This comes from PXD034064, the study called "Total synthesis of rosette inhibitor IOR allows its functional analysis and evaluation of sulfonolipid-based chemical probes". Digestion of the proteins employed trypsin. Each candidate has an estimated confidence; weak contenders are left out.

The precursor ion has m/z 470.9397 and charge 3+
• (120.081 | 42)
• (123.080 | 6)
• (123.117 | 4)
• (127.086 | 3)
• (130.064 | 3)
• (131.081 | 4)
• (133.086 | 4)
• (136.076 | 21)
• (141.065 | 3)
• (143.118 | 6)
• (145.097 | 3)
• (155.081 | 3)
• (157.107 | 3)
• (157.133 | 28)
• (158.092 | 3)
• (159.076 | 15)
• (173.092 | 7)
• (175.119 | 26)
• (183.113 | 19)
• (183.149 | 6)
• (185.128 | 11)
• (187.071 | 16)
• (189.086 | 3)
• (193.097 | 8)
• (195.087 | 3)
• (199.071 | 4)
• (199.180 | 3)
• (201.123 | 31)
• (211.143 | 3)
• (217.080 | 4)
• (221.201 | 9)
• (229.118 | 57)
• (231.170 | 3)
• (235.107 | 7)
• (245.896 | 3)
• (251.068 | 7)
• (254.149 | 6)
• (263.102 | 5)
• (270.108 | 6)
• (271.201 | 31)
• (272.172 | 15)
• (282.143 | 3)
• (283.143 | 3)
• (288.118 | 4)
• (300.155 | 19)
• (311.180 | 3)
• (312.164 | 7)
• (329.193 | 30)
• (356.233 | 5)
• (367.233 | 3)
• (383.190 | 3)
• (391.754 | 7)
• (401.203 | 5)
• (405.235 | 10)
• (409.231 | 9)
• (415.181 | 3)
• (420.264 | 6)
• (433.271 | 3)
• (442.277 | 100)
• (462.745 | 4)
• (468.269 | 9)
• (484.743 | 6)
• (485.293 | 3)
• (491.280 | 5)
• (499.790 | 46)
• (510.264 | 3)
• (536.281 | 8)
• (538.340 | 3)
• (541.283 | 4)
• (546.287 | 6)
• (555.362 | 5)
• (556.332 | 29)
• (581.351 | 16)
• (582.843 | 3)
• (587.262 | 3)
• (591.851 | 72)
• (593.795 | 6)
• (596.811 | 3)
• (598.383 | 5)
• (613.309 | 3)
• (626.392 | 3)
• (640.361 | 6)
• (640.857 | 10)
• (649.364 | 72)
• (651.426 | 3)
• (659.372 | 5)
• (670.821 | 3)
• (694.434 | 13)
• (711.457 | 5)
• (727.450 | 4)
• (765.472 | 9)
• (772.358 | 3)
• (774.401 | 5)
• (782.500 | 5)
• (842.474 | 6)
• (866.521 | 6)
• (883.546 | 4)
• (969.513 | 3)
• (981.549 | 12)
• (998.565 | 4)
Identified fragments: 175.12 = y1, 329.19 = y3, 485.29 = y4, 598.38 = y5, 711.46 = y6, 356.23 = y6^2, 782.50 = y7, 391.75 = y7^2, 883.55 = y8, 442.28 = y8^2, 998.57 = y9, 499.79 = y9^2, 556.33 = y10^2, 591.85 = y11^2, 649.36 = y12^2, 229.12 = b2, 300.16 = b3, 157.11 = y1-H2O, 158.09 = y1-NH3, 311.18 = y3-H2O, 312.16 = y3-NH3, 468.27 = y4-NH3, 581.35 = y5-NH3, 694.43 = y6-NH3, 765.47 = y7-NH3, 866.52 = y8-NH3, 433.27 = y8-H2O^2, 981.55 = y9-NH3, 491.28 = y9-NH3^2, 582.84 = y11-H2O^2, 640.36 = y12-H2O^2, 640.86 = y12-NH3^2, 282.14 = b3-H2O, 201.12 = a2, 127.09 = internal-PG-CO, 145.10 = internal-TA-CO, 155.08 = internal-PG, 157.13 = internal-AL-CO, 159.08 = internal-DA-CO, 173.09 = internal-TA, 185.13 = internal-AL, 187.07 = internal-DA, 189.09 = internal-DT-CO, 199.07 = internal-DT-H2O, 217.08 = internal-DT, 270.11 = internal-DTA-H2O, 288.12 = internal-DTA, 401.20 = internal-ALDT, 415.18 = internal-DALD
Match: IDALDTALIRPGR (confidence 0.99)
Modified residues: none
Molecular formula: C61H107N19O19
Calculated monoisotopic mass: 1409.7991 Da
Bond coverage: 11 of 12
Source protein: 26S proteasome subunit ATPase 4 (PTSG_09444, F2UMM8)
Residues: 203-215
Measured neutral mass: 1409.797 Da
Order not shown by the fragments: P11-G12